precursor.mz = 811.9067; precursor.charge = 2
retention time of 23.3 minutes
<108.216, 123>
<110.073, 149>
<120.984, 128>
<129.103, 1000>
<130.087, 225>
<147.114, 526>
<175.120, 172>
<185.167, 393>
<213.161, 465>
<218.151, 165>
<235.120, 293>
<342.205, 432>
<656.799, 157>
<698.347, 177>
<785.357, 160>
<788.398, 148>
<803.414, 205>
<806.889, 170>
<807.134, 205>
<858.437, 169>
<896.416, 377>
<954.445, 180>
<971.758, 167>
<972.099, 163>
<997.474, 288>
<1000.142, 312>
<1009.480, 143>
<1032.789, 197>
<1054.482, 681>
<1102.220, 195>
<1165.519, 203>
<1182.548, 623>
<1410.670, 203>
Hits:
#1 LVEVQGTGEEASFTR, 99%
Modified residues: none
Monoisotopic mass: 1621.7948 Da
Cleavages seen: 7 of 14
Order taken from the database: L1-V2, G8-T14
Fragment assignments:
<108.216, 123> n/a
<110.073, 149> n/a
<120.984, 128> n/a
<129.103, 1000> n/a
<130.087, 225> n/a
<147.114, 526> n/a
<175.120, 172> y1
<185.167, 393> a2
<213.161, 465> b2
<218.151, 165> n/a
<235.120, 293> n/a
<342.205, 432> b3
<656.799, 157> n/a
<698.347, 177> n/a
<785.357, 160> n/a
<788.398, 148> n/a
<803.414, 205> n/a
<806.889, 170> n/a
<807.134, 205> n/a
<858.437, 169> n/a
<896.416, 377> y8
<954.445, 180> n/a
<971.758, 167> n/a
<972.099, 163> n/a
<997.474, 288> y9
<1000.142, 312> n/a
<1009.480, 143> n/a
<1032.789, 197> n/a
<1054.482, 681> y10
<1102.220, 195> n/a
<1165.519, 203> y11-NH3
<1182.548, 623> y11
<1410.670, 203> y13

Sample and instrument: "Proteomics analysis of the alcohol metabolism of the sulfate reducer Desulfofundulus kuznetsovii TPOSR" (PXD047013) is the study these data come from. The sample comes from Desulfofundulus sp. TPOSR. The sample: strain: TPOSR (DSM 110707); genome: GCF_011393055.1; material: cells; treatment: lactate (20 mM) as electron donor; time: mid-exponential phase. Proteins were subjected to digestion with trypsin. Instrument and fragmentation method: Orbitrap Exploris 480, HCD.